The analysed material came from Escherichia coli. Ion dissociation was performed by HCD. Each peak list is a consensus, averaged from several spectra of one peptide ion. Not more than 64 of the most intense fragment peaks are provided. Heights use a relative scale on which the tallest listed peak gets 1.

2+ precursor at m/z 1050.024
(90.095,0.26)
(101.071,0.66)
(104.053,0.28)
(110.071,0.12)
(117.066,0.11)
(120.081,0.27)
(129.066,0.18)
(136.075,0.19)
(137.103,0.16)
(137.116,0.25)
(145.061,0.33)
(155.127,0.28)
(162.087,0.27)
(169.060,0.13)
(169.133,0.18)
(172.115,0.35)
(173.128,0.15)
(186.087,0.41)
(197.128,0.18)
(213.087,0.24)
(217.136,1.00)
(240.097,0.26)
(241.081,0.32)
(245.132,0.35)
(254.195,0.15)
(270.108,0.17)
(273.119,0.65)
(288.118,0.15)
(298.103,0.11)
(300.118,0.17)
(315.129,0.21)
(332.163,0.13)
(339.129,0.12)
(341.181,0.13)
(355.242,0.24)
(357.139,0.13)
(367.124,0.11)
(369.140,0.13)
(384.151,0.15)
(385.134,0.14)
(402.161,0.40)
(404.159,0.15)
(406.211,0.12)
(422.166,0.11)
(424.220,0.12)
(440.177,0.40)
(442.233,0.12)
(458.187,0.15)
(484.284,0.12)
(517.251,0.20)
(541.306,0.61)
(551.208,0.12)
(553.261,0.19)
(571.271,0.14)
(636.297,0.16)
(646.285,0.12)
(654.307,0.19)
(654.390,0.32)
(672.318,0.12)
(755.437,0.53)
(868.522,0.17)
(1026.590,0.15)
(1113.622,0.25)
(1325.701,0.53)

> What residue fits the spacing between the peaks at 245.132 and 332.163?
The two peaks differ by 87.031; this matches serine (S), residue mass 87.032.

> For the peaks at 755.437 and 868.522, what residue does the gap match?
Measured gap 113.085 versus residue mass 113.084: a match to leucine or isoleucine (L/I).

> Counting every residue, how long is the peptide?
Number of residues: 20.

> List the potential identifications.
MISGQEQPDSGTITLGETVK(+8.01), secure, 99%

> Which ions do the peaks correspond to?
101.071 → Imm-Q
104.053 → Imm-M
137.116 → y1-18
155.127 → y1
217.136 → a2
245.132 → b2
254.195 → y2
270.108 → internal-GET-18
273.119 → internal-SGQ
288.118 → internal-GET
300.118 → internal-PDS
315.129 → internal-GQE
332.163 → b3
355.242 → y3
357.139 → internal-PDSG
402.161 → internal-SGQE
458.187 → internal-PDSGT
484.284 → y4
541.306 → y5
571.271 → internal-PDSGTI
646.285 → b6
654.390 → y6
755.437 → y7
868.522 → y8
1026.590 → y10
1113.622 → y11
1325.701 → y13

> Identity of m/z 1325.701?
The peak at m/z 1325.701 is y13: the last 13 residues (PDSGTITLGETVK), charge 1+.